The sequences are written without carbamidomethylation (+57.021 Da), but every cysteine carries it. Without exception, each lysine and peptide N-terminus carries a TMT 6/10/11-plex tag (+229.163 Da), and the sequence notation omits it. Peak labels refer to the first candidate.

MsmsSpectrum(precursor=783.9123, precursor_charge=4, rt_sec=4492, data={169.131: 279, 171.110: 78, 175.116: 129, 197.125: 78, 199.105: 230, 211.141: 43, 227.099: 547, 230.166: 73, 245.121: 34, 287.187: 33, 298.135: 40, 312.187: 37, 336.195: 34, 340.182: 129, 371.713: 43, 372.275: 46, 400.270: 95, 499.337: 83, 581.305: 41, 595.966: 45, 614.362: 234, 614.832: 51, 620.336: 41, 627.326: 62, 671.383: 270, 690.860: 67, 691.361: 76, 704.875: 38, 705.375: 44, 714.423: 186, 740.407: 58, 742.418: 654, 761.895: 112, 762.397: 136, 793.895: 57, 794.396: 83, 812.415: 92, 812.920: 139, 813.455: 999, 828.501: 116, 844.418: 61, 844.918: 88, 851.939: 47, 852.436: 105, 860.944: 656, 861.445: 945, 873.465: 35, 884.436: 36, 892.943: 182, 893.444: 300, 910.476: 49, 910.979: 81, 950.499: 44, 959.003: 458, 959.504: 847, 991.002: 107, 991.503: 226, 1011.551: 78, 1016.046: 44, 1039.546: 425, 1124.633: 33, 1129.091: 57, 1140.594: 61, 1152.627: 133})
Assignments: {"y1+ +R": 175.12, "y8+": 873.47, "y12++": 614.83, "y16++": 793.90, "y17++ +T": 844.42, "y18++ +P": 892.94, "y20++ +PV": 991.00, "b1+ +G": 287.19, "b2+ +I": 400.27, "b3+ +V": 499.34, "b4+ +N(deam)": 614.36, "b5+ +G": 671.38, "b6+ +A": 742.42, "b7+ +A": 813.46, "b9+ +PE": 1039.55, "b10+ +L": 1152.63, "y2-NH3+": 245.12, "y9-H2O+": 1011.55, "y11-NH3+": 1140.59, "y16-CH4SO++": 761.90, "y17-CH4SO++": 812.42, "y18-CH4SO++": 860.94, "y18-NH3++": 884.44, "y20-CH4SO++": 959.00, "a2+": 372.28, "a6+": 714.42, "a10+": 1124.63, "int. APE": 298.14, "int. PEL": 340.18, "intact tag": 230.17, "y16-CH4SO++ isotope": 762.40, "y16++ isotope": 794.40, "y17-CH4SO++ isotope": 812.92, "y17++ isotope": 844.92, "y18-CH4SO++ isotope": 861.45, "y18++ isotope": 893.44, "y20-CH4SO++ isotope": 959.50, "y20++ isotope": 991.50}
Best hit: GIVN(deam)GAAPELPVPTGGPM(ox)AGAREQALAVSR
Match confidence: 95%
PTMs: deamidation on N4 and oxidation on M18 | Calculated monoisotopic mass: 3131.6600 Da | Cleavages seen: 15 of 29 | Protein: V-type proton ATPase subunit B, brain isoform (Atp6v1b2, P62814) | Neutral mass: 3131.620 Da

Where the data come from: Sample: Mus musculus. Experimental condition: run type: fraction series; material: striatum; mixed conditions: vehicle + L-dopa and sitagliptin + L-dopa; fraction: fraction 01. Enzyme: trypsin. Recorded with HCD fragmentation (instrument: Orbitrap Exploris 240).